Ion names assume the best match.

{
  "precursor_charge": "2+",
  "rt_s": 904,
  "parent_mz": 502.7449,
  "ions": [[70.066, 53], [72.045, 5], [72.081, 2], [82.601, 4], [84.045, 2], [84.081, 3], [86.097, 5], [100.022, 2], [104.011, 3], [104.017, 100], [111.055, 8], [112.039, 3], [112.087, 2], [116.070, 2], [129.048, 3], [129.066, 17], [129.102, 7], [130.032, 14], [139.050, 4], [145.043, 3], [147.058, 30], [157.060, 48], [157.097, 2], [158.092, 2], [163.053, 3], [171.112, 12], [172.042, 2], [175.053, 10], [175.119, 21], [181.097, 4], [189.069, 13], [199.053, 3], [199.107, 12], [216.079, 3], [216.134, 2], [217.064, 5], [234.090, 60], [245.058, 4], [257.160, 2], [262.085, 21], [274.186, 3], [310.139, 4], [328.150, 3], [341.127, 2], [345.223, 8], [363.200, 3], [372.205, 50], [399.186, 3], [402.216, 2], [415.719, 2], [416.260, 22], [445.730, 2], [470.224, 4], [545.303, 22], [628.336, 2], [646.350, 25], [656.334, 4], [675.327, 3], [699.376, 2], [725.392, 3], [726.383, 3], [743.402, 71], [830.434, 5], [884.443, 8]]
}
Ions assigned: y1 +R at 175.119, y2 +V at 274.186, y3 +A at 345.223, y4 +A at 416.260, y5 +E at 545.303, y6 +T at 646.350, y7 +P at 743.402, y7++ at 372.205, y8 +S at 830.434, y8++ at 415.719, b2 +C(+71.04)S at 262.085, y1-NH3 at 158.092, y2-NH3 at 257.160, y6-H2O at 628.336, y7-H2O at 725.392, y7-H2O++ at 363.200, b3-H2O at 341.127, a1 at 147.058, a2 at 234.090, int(AV) at 171.112, int(PT-H2O) at 181.097, int(PT) at 199.107, int(PTE-H2O) at 310.139, int(PTE) at 328.150, int(PTEA) at 399.186, int(PTEAA) at 470.224, imm. P at 70.066, imm. V at 72.081, imm. E-H2O at 84.045, imm. R-NH3 at 112.087
Match: C(+71.04)SPTEAAVR (99%)
Molecular formula: C40H69N13O15S; Calculated monoisotopic mass: 1003.4757 Da; Error: -0.4 ppm; Share of listed intensity explained: 60%; Cleavages seen: 8 of 8; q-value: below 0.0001; Measured neutral mass: 1003.475 Da; Order not shown by the fragments: none

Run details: Sample species: Homo sapiens. Sample details: material: brain tissue, Brodmann area 39; extract: sarkosyl-insoluble fraction; clinical group: progressive supranuclear palsy. The peptides come from proteins digested with trypsin. Data were collected with HCD fragmentation on Q Exactive HF.